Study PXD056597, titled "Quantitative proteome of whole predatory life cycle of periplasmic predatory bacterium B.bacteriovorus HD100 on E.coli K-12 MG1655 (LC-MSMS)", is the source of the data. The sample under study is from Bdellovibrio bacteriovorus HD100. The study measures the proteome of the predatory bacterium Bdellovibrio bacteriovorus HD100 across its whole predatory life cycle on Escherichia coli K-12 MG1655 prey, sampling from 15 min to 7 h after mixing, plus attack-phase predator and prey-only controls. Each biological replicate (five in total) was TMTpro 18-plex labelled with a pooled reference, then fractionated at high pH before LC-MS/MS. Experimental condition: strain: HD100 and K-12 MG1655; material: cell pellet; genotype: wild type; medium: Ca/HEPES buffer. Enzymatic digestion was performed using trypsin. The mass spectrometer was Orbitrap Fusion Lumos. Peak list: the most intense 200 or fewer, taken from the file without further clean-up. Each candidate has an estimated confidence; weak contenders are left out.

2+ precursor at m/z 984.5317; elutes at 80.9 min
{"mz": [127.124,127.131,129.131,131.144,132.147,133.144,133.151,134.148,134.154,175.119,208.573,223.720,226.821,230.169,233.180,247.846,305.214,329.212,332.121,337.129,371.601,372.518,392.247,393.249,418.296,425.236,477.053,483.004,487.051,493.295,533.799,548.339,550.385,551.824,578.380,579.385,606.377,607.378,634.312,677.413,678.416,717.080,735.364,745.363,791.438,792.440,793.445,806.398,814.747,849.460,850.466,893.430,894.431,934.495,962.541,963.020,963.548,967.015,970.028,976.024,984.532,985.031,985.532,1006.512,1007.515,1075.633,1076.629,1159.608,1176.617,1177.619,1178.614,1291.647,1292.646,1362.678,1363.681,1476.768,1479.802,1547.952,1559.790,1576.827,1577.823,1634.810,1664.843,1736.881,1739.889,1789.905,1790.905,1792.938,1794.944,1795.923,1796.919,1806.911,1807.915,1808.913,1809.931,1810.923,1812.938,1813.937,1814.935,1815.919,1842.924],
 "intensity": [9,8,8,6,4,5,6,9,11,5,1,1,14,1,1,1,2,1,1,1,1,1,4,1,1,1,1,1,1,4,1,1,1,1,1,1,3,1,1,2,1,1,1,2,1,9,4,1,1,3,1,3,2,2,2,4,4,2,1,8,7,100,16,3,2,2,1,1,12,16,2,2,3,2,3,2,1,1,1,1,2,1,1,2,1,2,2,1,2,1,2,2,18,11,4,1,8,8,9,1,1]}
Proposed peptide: (tmtpro)-STLADGLLSATGSLSDR (firm)
Elemental formula: C76[13C]7H143N21[15N]2O31
Theoretical neutral mass: 1967.0496 Da
Error: -0.4 ppm
Matched intensity: 43%
Cleavages seen: 12 of 16
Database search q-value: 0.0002
From protein: Elongation factor 4 (lepA, P60930)
Measured neutral mass: 1967.049 Da
Order not shown by the fragments: G12-D16
Peak assignments:
175.119  y1
634.312  y6
735.364  y7
806.398  y8
893.430  y9
1006.512  y10
1176.617  y12
1291.647  y13
1362.678  y14
1576.827  y16
392.247  b1
493.295  b2
606.377  b3
677.413  b4
792.440  b5
849.460  b6
962.541  b7
1075.633  b8
1559.790  y16-NH3
578.380  a3
976.024  precursor-NH3 2+
984.532  precursor 2+
305.214  whole tag
127.124  reporter ion
127.131  reporter ion
129.131  reporter ion
131.144  reporter ion
132.147  reporter ion
133.144  reporter ion
133.151  reporter ion
134.148  reporter ion
134.154  reporter ion
393.249  b1 iso1
579.385  a3 iso1
607.378  b3 iso1
678.416  b4 iso1
793.445  b5 iso1
850.466  b6 iso1
894.431  y9 iso1
1007.515  y10 iso1
1076.629  b8 iso1
1177.619  y12 iso1
1178.614  y12 iso2
1292.646  y13 iso1
1363.681  y14 iso1